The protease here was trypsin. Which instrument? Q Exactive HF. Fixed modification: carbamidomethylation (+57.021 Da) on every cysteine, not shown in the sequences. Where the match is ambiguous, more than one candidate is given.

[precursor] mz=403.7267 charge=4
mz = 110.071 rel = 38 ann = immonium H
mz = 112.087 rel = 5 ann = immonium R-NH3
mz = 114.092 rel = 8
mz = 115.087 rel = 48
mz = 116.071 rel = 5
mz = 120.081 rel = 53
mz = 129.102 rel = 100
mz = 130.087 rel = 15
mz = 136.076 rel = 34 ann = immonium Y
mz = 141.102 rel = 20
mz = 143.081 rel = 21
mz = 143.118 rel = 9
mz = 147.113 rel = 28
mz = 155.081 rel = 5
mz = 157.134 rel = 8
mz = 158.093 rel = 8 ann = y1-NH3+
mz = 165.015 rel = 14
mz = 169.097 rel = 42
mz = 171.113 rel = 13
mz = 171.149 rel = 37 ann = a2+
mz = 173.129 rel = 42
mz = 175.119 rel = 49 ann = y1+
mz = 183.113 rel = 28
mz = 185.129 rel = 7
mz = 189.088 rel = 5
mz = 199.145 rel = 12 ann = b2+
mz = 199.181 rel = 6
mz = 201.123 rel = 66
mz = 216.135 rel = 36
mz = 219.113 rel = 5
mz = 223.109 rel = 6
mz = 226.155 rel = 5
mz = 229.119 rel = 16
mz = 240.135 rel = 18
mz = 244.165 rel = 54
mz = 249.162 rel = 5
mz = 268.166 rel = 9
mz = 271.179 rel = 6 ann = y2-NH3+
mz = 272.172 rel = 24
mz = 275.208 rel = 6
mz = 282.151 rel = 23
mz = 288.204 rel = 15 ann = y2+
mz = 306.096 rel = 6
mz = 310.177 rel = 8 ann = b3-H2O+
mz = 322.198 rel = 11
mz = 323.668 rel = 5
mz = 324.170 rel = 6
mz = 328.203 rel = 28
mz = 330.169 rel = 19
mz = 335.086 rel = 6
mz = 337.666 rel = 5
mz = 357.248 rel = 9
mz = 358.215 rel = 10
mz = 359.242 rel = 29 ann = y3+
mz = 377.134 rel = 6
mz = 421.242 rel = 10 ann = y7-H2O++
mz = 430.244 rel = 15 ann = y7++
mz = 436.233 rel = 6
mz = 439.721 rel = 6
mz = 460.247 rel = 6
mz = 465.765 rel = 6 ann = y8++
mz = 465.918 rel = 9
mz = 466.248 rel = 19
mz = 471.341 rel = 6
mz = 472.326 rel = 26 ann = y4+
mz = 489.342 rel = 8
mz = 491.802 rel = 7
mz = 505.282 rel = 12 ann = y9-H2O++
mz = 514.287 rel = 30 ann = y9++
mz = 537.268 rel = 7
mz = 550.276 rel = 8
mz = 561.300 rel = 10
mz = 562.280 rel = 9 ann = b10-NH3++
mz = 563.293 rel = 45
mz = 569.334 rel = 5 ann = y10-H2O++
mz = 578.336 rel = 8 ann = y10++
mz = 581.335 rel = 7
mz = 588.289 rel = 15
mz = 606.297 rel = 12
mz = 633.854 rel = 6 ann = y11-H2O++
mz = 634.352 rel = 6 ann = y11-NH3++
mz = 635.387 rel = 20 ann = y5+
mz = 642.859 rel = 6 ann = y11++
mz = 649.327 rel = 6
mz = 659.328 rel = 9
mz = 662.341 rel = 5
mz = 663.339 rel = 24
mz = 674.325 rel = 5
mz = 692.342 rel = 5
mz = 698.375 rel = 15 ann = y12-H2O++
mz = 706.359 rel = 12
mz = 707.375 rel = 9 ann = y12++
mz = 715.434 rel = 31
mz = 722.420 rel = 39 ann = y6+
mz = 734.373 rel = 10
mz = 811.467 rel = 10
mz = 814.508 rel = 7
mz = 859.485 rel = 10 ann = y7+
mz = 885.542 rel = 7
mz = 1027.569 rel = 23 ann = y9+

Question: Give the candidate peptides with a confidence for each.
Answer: VVEEKPAHSYLALR, 0.99

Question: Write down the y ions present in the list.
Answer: y1, y2, y3, y4, y5, y6, y7, y8, y9, y10, y11 and y12.

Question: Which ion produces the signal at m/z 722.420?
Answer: m/z: 722.420 | Ion: y6+ | Description: the last 6 residues (SYLALR), charge 1+